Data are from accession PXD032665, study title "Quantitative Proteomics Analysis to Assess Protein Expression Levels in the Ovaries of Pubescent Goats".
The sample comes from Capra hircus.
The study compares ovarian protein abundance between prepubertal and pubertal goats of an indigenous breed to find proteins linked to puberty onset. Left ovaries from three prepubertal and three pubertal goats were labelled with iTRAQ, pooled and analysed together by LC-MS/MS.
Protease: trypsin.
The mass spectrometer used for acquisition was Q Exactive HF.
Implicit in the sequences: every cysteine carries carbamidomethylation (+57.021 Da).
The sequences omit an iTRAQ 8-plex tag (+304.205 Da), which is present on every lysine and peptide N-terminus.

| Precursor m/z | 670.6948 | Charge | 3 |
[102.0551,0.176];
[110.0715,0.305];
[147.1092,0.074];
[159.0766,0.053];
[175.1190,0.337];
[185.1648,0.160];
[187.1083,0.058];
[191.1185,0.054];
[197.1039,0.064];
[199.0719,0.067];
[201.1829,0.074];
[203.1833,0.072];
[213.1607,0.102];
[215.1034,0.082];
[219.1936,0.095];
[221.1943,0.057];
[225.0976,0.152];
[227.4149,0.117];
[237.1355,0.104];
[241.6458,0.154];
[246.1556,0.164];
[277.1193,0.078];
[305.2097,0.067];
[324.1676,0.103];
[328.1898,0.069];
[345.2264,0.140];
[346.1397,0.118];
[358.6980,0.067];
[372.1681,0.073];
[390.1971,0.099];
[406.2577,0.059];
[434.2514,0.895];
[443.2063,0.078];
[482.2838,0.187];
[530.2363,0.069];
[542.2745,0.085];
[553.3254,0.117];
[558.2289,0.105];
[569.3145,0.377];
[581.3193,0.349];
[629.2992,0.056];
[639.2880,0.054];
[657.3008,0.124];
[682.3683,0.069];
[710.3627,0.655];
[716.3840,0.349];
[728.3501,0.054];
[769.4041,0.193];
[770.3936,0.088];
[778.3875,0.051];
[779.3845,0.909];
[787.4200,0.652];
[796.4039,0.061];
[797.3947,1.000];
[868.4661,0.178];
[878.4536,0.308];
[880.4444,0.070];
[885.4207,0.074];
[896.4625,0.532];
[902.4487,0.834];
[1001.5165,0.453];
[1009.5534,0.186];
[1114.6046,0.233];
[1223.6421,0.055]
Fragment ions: y1 +R (175.1190); y2 +A (246.1556); y3 +V (345.2264); y4 +H (482.2838); y4 2+ (241.6458); y5 +S (569.3145); y6 +F (716.3840); y6 2+ (358.6980); y7 +A (787.4200); y8 +D (902.4487); y9 +V (1001.5165); y10 +L (1114.6046); b1 +E (434.2514); b2 +F (581.3193); b3 +E (710.3627); b4 +S (797.3947); b5 +V (896.4625); b6 +L (1009.5534); b8 +VD (1223.6421); y7-H2O (769.4041); y7-NH3 (770.3936); y8-NH3 (885.4207); b4-H2O (779.3845); b5-H2O (878.4536); a1 (406.2577); a2 (553.3254); a3 (682.3683); a5 (868.4661); int VL-CO (185.1648); int SV (187.1083); int SH-CO (197.1039); int VL (213.1607); int VD (215.1034); int SH (225.0976); int HV (237.1355); int FE (277.1193); int SHV (324.1676); int FSH (372.1681); int AFSH (443.2063); imm E (102.0551); imm H (110.0715)
Top candidate: EFESVLVDAFSHVAR (prob. 90%)
Precursor mass error: +5.0 ppm
Share of listed intensity explained: 86%
Bond coverage: 14 of 14
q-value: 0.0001
Observed mass: 2009.063 Da